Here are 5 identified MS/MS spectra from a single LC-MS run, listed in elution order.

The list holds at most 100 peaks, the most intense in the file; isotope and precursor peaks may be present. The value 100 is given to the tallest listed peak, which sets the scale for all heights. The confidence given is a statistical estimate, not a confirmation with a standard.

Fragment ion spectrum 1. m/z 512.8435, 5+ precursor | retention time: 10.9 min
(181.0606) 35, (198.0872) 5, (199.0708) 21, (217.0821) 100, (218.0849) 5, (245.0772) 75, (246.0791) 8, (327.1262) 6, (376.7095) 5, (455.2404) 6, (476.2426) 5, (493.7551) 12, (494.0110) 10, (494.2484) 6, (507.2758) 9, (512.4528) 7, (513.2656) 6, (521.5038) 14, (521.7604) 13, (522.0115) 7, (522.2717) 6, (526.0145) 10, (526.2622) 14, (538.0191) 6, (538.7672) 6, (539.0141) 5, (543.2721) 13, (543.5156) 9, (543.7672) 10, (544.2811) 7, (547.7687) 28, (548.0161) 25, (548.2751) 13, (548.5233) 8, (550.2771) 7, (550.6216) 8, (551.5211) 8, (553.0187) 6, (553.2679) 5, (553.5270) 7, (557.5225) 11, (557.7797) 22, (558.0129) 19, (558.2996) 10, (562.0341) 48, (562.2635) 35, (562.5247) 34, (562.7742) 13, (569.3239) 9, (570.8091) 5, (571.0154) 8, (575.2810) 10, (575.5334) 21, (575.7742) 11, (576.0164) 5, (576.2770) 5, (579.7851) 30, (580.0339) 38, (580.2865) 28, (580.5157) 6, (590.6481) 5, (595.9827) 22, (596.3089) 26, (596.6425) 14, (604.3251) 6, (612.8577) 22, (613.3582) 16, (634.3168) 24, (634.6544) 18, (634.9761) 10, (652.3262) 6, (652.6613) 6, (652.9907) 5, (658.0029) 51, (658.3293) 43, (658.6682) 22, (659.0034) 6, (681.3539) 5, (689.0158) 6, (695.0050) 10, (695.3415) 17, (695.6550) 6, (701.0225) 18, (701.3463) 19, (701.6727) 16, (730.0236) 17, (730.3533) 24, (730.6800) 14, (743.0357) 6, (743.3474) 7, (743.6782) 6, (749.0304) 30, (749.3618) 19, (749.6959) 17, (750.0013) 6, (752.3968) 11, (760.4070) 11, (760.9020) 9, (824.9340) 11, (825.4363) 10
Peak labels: 376.7095 y7²⁺, 569.3239 y10²⁺ +TKR, 612.8577 y11²⁺ +S, 760.4070 y14²⁺ +GTH, 507.2758 y14³⁺, 824.9340 y15²⁺ +E, 595.9827 y16³⁺ +H, 634.3168 y17³⁺ +D, 658.0029 y18³⁺ +A, 701.0225 y19³⁺ +E, 730.0236 y20³⁺ +S, 749.0304 y21³⁺ +G, 245.0772 b2 +DE, 604.3251 y11-NH3²⁺, 217.0821 a2, 218.0849 a2 13C, 246.0791 b2 13C, 613.3582 y11²⁺ 13C, 634.6544 y17³⁺ 13C, 730.3533 y20³⁺ 13C, 749.3618 y21³⁺ 13C, 749.6959 y21³⁺ 13C2, 760.9020 y14²⁺ 13C, 825.4363 y15²⁺ 13C
Match: DEAGSEADHEGTHSTKRGHAKSRP [near certain]
Elemental formula: C102H162N38O40; Calculated monoisotopic mass: 2559.1811 Da; From protein: Fibrinogen alpha chain (FGA, P02671); Residues: 605-628; Taxon: Homo sapiens

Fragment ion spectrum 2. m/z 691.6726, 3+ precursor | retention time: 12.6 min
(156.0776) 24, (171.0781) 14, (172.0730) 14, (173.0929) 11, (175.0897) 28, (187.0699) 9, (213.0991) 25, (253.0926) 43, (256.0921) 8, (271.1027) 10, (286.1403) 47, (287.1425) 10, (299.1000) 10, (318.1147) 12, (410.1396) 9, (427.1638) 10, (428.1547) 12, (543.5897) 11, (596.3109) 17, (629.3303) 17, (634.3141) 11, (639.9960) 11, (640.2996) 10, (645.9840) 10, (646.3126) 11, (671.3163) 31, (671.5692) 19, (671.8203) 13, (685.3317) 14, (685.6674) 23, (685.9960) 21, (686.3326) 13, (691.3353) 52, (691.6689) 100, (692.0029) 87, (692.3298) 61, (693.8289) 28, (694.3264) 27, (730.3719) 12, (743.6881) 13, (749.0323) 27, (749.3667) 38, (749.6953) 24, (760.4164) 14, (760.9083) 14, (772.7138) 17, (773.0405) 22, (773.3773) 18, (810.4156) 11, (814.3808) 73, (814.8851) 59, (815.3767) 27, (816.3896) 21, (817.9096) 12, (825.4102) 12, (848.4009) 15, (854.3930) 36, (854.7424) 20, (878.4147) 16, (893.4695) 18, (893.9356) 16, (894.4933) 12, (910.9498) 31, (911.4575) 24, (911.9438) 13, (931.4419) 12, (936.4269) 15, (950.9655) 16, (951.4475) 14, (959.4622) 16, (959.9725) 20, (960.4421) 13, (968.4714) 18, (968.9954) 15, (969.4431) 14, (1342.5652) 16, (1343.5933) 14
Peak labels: 156.0776 y1 +H, 213.0991 y2 +G, 634.3141 y6, 817.9096 y14²⁺, 910.9498 y15²⁺ +W, 968.4714 y16²⁺ +D, 645.9840 y16³⁺, 253.0926 b2 +HD, 959.4622 b16²⁺, 825.4102 b13-NH3²⁺, 950.9655 b16-NH3²⁺, 685.6674 prec-H2O³⁺, 691.6689 prec³⁺, 646.3126 y16³⁺ 13C, 685.9960 prec-H2O³⁺ 13C, 686.3326 prec-H2O³⁺ 13C2, 692.0029 prec³⁺ 13C, 911.4575 y15²⁺ 13C, 959.9725 b16²⁺ 13C
Match: HDWGHEKQRKHNLGHGH [very likely]
Elemental formula: C89H129N35O24; Calculated monoisotopic mass: 2071.9950 Da; From protein: Kininogen-1 (KNG1, P01042); Residues: 429-445; Taxon: Homo sapiens

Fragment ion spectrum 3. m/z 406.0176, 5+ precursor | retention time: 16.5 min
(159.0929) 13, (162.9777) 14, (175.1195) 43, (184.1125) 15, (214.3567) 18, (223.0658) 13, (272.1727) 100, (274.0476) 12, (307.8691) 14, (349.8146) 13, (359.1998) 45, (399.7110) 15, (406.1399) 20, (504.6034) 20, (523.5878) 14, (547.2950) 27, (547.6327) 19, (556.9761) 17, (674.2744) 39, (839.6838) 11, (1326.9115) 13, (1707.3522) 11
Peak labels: 175.1195 y1 +R, 272.1727 y2 +P, 359.1998 y3 +S, 674.2744 b6, 159.0929 imm W
Match: DSRDAEPRKKQAWVSPR [very likely]
Elemental formula: C86H140N30O27; Calculated monoisotopic mass: 2025.0504 Da; From protein: Junctional sarcoplasmic reticulum protein 1 (JSRP1, Q96MG2); Residues: 294-310; Taxon: Homo sapiens

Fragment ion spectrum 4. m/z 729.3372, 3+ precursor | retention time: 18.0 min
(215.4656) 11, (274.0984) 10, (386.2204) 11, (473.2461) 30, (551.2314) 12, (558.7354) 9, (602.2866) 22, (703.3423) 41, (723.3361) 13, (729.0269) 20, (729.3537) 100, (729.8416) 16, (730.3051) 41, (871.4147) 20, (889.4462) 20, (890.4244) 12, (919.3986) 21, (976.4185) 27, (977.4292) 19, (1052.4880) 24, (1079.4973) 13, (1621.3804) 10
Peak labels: 386.2204 y3 +PRN, 473.2461 y4 +S, 602.2866 y5 +E, 703.3423 y6 +T, 919.3986 y8 +SE, 976.4185 y9 +G, 889.4462 b9, 1052.4880 b10 +Y, 871.4147 b9-H2O, 723.3361 prec-H2O³⁺, 977.4292 y9 13C
Match: EITRGGSTSYGTGSETESPRN [very likely]
Elemental formula: C87H140N28O38; Calculated monoisotopic mass: 2184.9883 Da; From protein: Fibrinogen alpha chain (FGA, P02671); Residues: 268-288; Taxon: Homo sapiens

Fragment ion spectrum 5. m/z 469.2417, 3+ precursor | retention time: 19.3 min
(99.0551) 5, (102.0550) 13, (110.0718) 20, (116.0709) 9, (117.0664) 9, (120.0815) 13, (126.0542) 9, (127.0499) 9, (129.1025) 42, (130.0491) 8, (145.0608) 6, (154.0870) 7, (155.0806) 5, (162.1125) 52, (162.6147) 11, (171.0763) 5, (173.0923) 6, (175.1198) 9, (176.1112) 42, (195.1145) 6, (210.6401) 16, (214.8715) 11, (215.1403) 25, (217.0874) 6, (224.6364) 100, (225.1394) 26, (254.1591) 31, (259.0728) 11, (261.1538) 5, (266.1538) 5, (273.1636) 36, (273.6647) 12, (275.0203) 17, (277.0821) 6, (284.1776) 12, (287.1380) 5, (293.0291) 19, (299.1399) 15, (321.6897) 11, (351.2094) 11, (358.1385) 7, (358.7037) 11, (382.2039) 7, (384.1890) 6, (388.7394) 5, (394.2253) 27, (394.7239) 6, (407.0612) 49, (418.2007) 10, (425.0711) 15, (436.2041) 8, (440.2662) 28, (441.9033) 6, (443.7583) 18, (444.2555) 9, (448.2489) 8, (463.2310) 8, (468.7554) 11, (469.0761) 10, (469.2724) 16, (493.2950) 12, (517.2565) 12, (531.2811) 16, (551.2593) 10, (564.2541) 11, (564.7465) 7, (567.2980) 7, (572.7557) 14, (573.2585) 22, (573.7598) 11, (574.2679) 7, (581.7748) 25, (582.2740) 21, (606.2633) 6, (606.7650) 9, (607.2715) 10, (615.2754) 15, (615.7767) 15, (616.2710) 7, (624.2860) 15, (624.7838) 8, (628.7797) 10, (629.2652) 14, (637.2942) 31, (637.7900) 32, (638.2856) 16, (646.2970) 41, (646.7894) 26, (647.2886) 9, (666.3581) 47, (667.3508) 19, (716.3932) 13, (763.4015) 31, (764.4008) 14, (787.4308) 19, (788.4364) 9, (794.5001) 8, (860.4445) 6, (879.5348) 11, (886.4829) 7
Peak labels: 175.1198 y1 +R, 418.2007 y3 +QD, 531.2811 y4 +L, 716.3932 y6 +GK, 358.7037 y6²⁺, 787.4308 y7 +A, 394.2253 y7²⁺, 443.7583 y8²⁺ +V, 493.2950 y9²⁺ +V, 145.0608 b2 +GS, 127.0499 b2-H2O, 117.0664 a2, 463.2310 prec-H2O³⁺, 102.0550 imm E, 394.7239 y7²⁺ 13C, 444.2555 y8²⁺ 13C, 788.4364 y7 13C
Match: GSEM(+15.99)VVAGKLQDR [very likely]
Elemental formula: C57H100N18O21S; Calculated monoisotopic mass: 1404.7031 Da; From protein: Inter-alpha-trypsin inhibitor heavy chain H4 (ITIH4, Q14624); Residues: 488-500; Taxon: Homo sapiens

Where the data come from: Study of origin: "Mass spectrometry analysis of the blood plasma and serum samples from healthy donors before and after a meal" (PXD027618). The sample was obtained from Homo sapiens. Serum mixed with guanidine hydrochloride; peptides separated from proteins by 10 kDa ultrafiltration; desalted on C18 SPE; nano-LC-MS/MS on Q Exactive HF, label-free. The sample: material: blood serum; clinical group: healthy; extract: endogenous peptides (below 10 kDa ultrafiltrate, C18 desalted). Protease: none. The instrument used was Q Exactive HF.